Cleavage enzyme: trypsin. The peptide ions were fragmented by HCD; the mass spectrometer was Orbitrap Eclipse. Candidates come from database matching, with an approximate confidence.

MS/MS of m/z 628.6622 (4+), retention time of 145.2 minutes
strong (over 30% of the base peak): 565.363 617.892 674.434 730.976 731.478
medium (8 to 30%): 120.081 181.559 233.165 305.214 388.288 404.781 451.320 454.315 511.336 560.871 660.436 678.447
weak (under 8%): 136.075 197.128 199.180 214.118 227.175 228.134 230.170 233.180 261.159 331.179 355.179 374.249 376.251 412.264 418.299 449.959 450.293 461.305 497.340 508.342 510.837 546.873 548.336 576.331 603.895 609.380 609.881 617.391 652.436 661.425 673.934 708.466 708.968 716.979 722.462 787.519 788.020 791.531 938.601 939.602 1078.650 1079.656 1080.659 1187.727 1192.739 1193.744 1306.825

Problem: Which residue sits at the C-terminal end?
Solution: Lysine, K.

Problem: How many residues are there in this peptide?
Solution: 14 residues in total.

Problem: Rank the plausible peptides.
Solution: [TMTpro]-AK[TMTpro]VNVNLLIFLLNK[TMTpro], 99%

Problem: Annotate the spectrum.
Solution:
  617.892 b6++
  674.434 b7++
  731.478 b8++ 13C
  565.363 y2
  730.976 b8++
  511.336 b4++
  120.081 imm. F
  560.871 b5++
  678.447 y3
  451.320 y1
  660.436 y3-H2O
  454.315 b3++
  404.781 b2++
  305.214 whole tag
  233.165 IF-CO internal
  788.020 b9++ 13C
  787.519 b9++
  261.159 IF internal
  791.531 y4
  548.336 y2-NH3
  214.118 VN internal
  199.180 LL-CO internal
  376.251 b1
  227.175 LL internal
  938.601 y5
  661.425 y3-NH3
  722.462 b8-NH3++
  609.881 b6-NH3++ 13C
  228.134 NL internal
  609.380 b6-NH3++

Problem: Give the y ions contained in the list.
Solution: y1, y2, y3, y4 and y5.

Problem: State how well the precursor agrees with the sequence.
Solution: theoretical_mz=628.6606; error=+2.5 ppm.

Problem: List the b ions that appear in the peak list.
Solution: b1, b2, b3, b4, b5, b6, b7, b8 and b9.

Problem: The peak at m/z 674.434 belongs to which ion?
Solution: For m/z 674.434, the assignment is b7++: the first 7 residues (AKVNVNL), charge 2+.